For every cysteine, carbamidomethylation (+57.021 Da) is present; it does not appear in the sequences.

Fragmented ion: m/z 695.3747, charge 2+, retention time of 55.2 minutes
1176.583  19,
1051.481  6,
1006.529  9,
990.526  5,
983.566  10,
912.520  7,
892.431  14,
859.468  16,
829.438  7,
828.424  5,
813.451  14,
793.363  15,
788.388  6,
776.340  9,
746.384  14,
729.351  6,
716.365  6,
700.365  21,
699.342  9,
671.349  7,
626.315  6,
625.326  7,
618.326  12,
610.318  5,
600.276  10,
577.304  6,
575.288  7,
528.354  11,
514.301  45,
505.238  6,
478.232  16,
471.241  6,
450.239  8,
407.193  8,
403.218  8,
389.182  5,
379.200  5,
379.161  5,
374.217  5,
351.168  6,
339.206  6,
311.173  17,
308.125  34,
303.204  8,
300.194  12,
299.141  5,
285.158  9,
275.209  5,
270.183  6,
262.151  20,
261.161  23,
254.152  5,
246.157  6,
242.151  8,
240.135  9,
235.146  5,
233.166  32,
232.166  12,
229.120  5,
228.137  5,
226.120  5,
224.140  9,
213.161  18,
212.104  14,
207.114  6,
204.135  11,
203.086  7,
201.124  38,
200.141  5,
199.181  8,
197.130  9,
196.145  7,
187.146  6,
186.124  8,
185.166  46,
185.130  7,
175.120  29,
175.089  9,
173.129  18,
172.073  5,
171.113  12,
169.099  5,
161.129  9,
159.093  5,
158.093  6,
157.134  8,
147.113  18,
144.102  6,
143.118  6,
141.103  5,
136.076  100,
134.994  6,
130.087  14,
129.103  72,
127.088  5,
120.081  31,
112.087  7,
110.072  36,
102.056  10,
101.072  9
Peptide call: SGYVAVIGEPNVGK, confident, 99%
Formula: C62H100N16O20
Error: +3.5 ppm
Intensity explained: 36%
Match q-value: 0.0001
Neutral mass: 1388.735 Da
Matched peaks: immonium E at 102.056; y1-H2O at 129.103; y1-NH3 at 130.087; immonium Y at 136.076; y1 at 147.113; y2-H2O at 186.124; y2 at 204.135; int(VAV) at 270.183; y3 at 303.204; b3 at 308.125; int(PNV) at 311.173; a4 at 379.200; b4-H2O at 389.182; b4 at 407.193; a5 at 450.239; b5 at 478.232; y5 at 514.301; b6 at 577.304; y6-NH3 at 626.315; y7 at 700.365; y8 at 813.451; y9 at 912.520; y10 at 983.566

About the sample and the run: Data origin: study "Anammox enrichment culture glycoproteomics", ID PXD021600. Species listed for the study: Candidatus Kuenenia stuttgartensis and Candidatus Brocadia sapporoensis. The study characterises the surface-layer protein glycosylation of anammox bacteria, mainly Ca. Kuenenia stuttgartiensis, using a new untargeted glycoproteomics approach that bins glycan masses from high-resolution shotgun proteomics data. Enrichment culture biomass and a gel-isolated putative surface-layer protein of Ca. Brocadia sapporoensis were analysed. The sample: material: enrichment culture biomass. Digested with trypsin. Instrument: Q Exactive, HCD.